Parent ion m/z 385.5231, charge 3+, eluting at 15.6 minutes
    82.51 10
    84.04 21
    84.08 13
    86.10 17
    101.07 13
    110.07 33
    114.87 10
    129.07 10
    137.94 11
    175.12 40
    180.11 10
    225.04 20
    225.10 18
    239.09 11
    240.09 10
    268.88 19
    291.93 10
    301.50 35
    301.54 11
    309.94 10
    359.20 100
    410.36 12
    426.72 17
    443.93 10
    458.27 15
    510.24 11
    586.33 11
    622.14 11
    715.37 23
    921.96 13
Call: TNSHEQVPSR - 0.99
Error: -0.1 ppm
Intensity explained: 54%
Bonds covered: 6 of 9
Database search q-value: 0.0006
Protein: M48 family metallopeptidase (OGH68_11715, A0ABY6I8A6)
Protein's organism: Streptomyces peucetius
Neutral mass: 1153.547 Da
Order not shown by the fragments: T1-S3, P8-S9
Labelled peaks: 175.12 (y1+); 359.20 (y3+); 180.11 (y3++); 458.27 (y4+); 586.33 (y5+); 715.37 (y6+); 426.72 (y7++); 225.10 (internal SH); 84.04 (immonium E-H2O); 101.07 (immonium Q); 110.07 (immonium H)

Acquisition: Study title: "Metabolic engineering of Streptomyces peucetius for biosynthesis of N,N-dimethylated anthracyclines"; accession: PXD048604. Organism(s): Streptomyces peucetius subsp. caesius. Proteolysis was carried out with trypsin. Fragment spectra were generated by HCD and measured on Q Exactive HF.